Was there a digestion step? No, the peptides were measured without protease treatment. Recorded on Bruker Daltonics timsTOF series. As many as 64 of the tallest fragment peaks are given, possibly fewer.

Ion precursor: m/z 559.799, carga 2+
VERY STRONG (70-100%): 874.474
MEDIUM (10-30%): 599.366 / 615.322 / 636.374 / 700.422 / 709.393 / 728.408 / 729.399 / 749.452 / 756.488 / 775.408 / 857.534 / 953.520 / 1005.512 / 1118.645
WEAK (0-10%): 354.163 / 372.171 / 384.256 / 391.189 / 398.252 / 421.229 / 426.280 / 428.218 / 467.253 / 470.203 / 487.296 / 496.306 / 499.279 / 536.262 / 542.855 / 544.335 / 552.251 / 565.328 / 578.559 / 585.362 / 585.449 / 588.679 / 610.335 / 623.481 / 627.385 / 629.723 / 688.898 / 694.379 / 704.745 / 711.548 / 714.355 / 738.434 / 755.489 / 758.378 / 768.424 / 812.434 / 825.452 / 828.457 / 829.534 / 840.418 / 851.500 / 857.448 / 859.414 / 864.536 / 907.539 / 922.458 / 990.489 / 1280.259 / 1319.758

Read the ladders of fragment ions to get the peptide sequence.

The precursor appears at m/z 559.799 with charge 2+; its neutral mass is 1117.583 Da.

y series read C-terminus first; origin at water plus a proton (19.018):
y ion 391.189: +372.171 = maybe W + W
y ion 775.408: +384.219 = a gap (residues unknown)
y ion 874.474: +99.066 = V
y ion 1005.512: +131.038 = M
Remainder from the last y ion to MH+: 113.08 = L/I

b-ion ladder, read starting at the N-terminus, from a single proton (1.007):
b ion 615.322: +614.315 = a gap (residues unknown)
b ion 728.408: +113.086 = L/I
b ion 825.452: +97.044 = P
b ion 953.520: +128.068 = Q
The gap from the last b ion to the whole peptide (MH+, less water) is 147.06, which corresponds to F

b 615.322 plus y 775.408 differs from the neutral mass plus two protons by 271.13 = a gap that fits D + R (order open)

The steps fix LMV[271.13 Da]LPQF, where a mass stands for residues that they leave open. Each L may be isoleucine.

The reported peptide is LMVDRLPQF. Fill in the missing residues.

DR weighs 271.128, for the gap of 271.13.
Peptide mass: 1117.595 Da (calculated).

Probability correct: 99%
Identified fragments: 391.189 y3 | 615.322 b5 | 700.422 a6 | 728.408 b6 | 758.378 y6-17 | 775.408 y6 | 825.452 b7 | 857.448 y7-17 | 874.474 y7 | 953.520 b8 | 1005.512 y8